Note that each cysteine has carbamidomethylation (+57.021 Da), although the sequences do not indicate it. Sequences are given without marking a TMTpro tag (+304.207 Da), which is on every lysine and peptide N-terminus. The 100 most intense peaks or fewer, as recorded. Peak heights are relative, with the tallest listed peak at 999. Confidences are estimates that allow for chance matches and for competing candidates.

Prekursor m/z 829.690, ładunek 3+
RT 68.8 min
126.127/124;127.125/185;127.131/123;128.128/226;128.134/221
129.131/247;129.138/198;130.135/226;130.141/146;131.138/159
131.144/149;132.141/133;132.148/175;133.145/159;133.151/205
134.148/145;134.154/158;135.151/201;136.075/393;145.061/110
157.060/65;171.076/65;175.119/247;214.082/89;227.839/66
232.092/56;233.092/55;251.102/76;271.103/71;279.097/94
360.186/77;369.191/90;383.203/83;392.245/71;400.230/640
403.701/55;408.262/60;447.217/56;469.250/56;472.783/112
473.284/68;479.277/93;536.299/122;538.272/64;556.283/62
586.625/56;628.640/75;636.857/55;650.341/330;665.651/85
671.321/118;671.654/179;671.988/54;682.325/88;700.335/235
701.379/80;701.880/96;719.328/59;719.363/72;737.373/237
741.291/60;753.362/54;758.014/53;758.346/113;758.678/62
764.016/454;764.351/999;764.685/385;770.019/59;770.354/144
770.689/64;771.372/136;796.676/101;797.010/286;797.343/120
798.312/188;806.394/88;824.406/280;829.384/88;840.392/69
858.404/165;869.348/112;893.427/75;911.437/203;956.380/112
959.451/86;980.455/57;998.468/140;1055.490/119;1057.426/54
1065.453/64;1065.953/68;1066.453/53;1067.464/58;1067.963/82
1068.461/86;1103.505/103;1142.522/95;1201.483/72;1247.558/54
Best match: SSGNSSSSGSGSGSTSAGSSS[+79.9663]PGAR - 95%
Modified residues: phosphorylation on S21
Backbone bonds with an ion: 18 of 24
Measured neutral mass: 2486.048 Da
Stretches of unproven order: G11-S12, G13-S14, S19-S21, P22-A24
Annotation: 400.23 y4, 650.34 b4, 824.41 b6, 175.12 y1, 129.13 reporter, 737.37 b5, 700.34 y8-H3PO4, 128.13 reporter, 130.14 reporter, 128.13 reporter, 133.15 reporter, 911.44 b7, 135.15 reporter, 129.14 reporter, 798.31 y8, 127.13 reporter, 132.15 reporter, 858.40 y10-H3PO4, 131.14 reporter, 133.15 reporter, 134.15 reporter, 131.14 reporter, 130.14 reporter, 134.15 reporter, 998.47 b8, 771.37 y9-H3PO4, 132.14 reporter, 126.13 reporter, 127.13 reporter, 536.30 b3, 1055.49 b9, 869.35 y9, 956.38 y10, 145.06 internal-SG, 1103.51 y13-H3PO4, 1142.52 b10, 479.28 b2, 214.08 internal-SSG-H2O, 806.39 b6-H2O, 959.45 y11-H3PO4, 383.20 y4-NH3, 893.43 b7-H2O, 719.36 b5-H2O, 1201.48 y13, 392.25 b1, 556.28 y6-H3PO4, 741.29 y7, 980.46 b8-H2O, 232.09 internal-SSG, 469.25 y5-H3PO4, 1247.56 y15-H3PO4, 1057.43 y11

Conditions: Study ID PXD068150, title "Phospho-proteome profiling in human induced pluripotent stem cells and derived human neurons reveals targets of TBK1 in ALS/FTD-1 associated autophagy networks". The specimen is from Homo sapiens. Sample details: method: TMTpro 18-plex, Orbitrap HCD MS2. Digestion enzyme: trypsin. Peptide fragmentation: HCD.